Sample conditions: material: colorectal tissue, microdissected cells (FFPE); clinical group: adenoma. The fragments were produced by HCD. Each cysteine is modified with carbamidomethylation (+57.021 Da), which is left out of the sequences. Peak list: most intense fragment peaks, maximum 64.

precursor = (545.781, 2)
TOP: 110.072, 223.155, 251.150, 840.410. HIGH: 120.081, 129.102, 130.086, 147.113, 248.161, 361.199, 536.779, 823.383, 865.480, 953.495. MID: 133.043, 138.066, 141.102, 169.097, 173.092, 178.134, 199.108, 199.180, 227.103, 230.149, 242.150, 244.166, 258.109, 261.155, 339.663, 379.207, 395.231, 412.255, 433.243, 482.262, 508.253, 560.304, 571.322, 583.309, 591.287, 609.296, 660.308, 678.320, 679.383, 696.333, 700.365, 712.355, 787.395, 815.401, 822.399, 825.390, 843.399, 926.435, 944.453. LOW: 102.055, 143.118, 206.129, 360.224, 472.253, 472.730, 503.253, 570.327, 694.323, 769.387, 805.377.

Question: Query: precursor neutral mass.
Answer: With 1.00728 as the proton mass, (m/z − 1.00728) × 2 = 1089.547 Da.

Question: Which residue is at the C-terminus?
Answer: K, that is, lysine.

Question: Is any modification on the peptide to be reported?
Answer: No, nothing to report.

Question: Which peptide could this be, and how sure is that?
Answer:
1) HLQETSFTK | 99%

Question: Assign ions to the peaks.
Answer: [(102.055, "Imm-E"), (110.072, "Imm-H"), (120.081, "Imm-F"), (129.102, "y1-H2O"), (130.086, "y1-NH3"), (147.113, "y1"), (223.155, "a2"), (230.149, "y2-H2O"), (242.150, "internal LQ"), (248.161, "y2"), (251.150, "b2"), (258.109, "internal QE"), (339.663, "b6-H2O(2+)"), (361.199, "b3-H2O"), (379.207, "b3"), (395.231, "y3"), (472.730, "b8(2+)"), (482.262, "y4"), (508.253, "b4"), (536.779, "p-H2O(2+)"), (583.309, "y5"), (591.287, "b5-H2O"), (609.296, "b5"), (678.320, "b6-H2O"), (696.333, "b6"), (712.355, "y6"), (815.401, "a7"), (822.399, "y7-H2O"), (823.383, "y7-NH3"), (825.390, "b7-H2O"), (840.410, "y7"), (843.399, "b7"), (926.435, "b8-H2O"), (944.453, "b8"), (953.495, "y8")]

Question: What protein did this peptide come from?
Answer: Translationally-controlled tumor protein (TPT1, P13693), residues 77 to 85 (shared; other genes: 1).

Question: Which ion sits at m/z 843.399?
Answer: The identity of the m/z 843.399 peak is b7: the first 7 residues (HLQETSF), charge 1+.